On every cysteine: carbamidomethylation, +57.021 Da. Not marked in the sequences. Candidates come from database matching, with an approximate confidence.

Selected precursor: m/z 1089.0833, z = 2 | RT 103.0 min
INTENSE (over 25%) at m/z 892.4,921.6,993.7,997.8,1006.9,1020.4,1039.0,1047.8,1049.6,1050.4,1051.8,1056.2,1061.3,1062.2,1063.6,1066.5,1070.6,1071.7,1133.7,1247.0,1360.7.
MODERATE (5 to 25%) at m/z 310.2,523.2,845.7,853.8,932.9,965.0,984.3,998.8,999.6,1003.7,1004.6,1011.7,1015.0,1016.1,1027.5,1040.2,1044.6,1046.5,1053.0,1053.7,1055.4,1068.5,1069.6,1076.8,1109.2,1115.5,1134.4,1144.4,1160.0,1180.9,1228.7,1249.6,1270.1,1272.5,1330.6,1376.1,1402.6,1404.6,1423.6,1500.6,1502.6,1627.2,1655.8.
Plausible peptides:
1) FNEIVTNLLLQGALEAFER 0.90
Chemical formula: C99H157N25O30
Mass error: -0.4 ppm
Explained intensity: 15%
Bond coverage: 4 of 18
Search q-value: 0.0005
Order not fixed by the main ion series: F1-L9, G12-E15, A16-R19
What each peak is: 892.4 y8, 1020.4 y9, 1133.7 y10, 1044.6 b9, 1655.8 b15, 1115.5 y10-H2O, 1228.7 y11-H2O, 1027.5 b9-NH3

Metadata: Enzyme used for proteolysis: trypsin. The spectra were recorded with CID fragmentation. Fragment masses are of low resolution, good to about 0.5 m/z.